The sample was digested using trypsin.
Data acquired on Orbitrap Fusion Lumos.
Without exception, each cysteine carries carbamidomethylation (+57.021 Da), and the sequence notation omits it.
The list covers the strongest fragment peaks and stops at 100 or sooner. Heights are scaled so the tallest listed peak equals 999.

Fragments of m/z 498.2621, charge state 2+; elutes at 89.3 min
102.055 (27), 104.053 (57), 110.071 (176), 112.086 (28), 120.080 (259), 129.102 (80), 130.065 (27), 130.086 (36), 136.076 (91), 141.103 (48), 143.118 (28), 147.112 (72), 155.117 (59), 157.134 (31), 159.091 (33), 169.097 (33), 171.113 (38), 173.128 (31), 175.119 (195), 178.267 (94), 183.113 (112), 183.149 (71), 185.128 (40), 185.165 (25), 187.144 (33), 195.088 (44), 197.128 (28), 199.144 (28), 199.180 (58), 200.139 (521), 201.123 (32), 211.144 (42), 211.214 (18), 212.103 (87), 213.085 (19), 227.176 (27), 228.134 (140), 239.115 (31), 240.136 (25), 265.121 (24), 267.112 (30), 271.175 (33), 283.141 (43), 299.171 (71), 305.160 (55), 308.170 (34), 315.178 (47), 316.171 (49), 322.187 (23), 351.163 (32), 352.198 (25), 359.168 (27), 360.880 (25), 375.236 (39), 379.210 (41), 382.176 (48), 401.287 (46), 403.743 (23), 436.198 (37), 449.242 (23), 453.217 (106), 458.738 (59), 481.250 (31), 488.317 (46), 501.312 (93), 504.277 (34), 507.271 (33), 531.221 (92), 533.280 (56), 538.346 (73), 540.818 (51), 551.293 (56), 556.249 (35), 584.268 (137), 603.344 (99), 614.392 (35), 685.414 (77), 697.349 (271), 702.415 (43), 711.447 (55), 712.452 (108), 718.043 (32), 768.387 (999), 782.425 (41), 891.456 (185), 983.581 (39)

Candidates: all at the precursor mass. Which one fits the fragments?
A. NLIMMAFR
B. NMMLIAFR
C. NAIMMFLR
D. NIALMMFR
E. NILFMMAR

D; NIALMMFR. Match counts for b and y ions: 4 for A, 2 for B, 3 for C, 7 for D and 3 for E.

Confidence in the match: high
Peak identities:
m/z 104.053: immonium M
m/z 112.086: immonium R-NH3
m/z 120.080: immonium F
m/z 157.134: int(IA-CO)
m/z 175.119: y(1)
m/z 185.128: int(IA)
m/z 200.139: a(2)
m/z 228.134: b(2)
m/z 271.175: a(3)
m/z 299.171: b(3)
m/z 305.160: y(2)-NH3
m/z 316.171: int(ALM)
m/z 322.187: y(2)
m/z 436.198: y(3)-NH3
m/z 584.268: y(4)
m/z 697.349: y(5)
m/z 768.387: y(6)
Probably mixed in: GHLAATLDPLNIVR, 3+, precursor 497.29. Ions: b(2) 195.088, b(3) 308.170, b(4) 379.210, y(4) 501.312, b(6) 551.293, y(6) 711.447